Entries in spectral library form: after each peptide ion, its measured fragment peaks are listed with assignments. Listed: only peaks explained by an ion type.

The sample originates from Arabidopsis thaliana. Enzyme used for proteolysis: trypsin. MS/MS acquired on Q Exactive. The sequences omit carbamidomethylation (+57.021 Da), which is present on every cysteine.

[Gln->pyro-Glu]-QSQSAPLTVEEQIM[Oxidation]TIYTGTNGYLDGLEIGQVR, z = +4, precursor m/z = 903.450
  327.128;18% [b(3)]
  396.150;70% [b(4)-H2O]
  414.163;17% [b(4)]
  467.189;43% [b(5)-H2O]
  540.305;6% [int. PLTVE]
  572.359;38% [y(5)]
  669.351;9% [int. PLTVEE]
  695.338;4% [b(7)]
  701.398;66% [y(6)]
  787.887;3% [y(15)-NH3²⁺]
  814.484;10% [y(7)]
  871.505;67% [y(8)]
  877.441;5% [b(9)-H2O]
  895.466;6% [b(9)]
  919.456;6% [y(17)-H2O²⁺]
  928.466;7% [y(17)²⁺]
  969.510;4% [y(9)-NH3]
  986.533;100% [y(9)]
  1099.614;93% [y(10)]
  1262.672;19% [y(11)]
  1319.697;48% [y(12)]
  1416.710;15% [y(13)-NH3]
  1433.740;32% [y(13)]
  1573.785;15% [y(15)-H2O]
  1591.815;45% [y(15)]
  1692.846;26% [y(16)]
  1855.920;42% [y(17)]
Certainty: near certain

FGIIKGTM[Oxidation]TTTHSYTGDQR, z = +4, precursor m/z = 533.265
  482.220;21% [y(8)²⁺]
  567.261;31% [y(15)³⁺]
  576.280;35% [y(5)]
  604.965;23% [y(16)³⁺]
  661.665;69% [y(18)³⁺]
  696.352;9% [b(13)²⁺]
  717.420;5% [b(7)]
  739.341;43% [y(6)]
  754.349;68% [y(14)-CH4SO²⁺]
  777.335;23% [y(14)-H2O²⁺]
  786.341;88% [y(14)²⁺]
  818.396;41% [y(15)-CH4SO²⁺]
  826.371;100% [y(7)]
  850.388;62% [y(15)²⁺]
  914.449;7% [b(17)²⁺]
  963.429;46% [y(8)]
  1064.487;27% [y(9)]
Certainty: near certain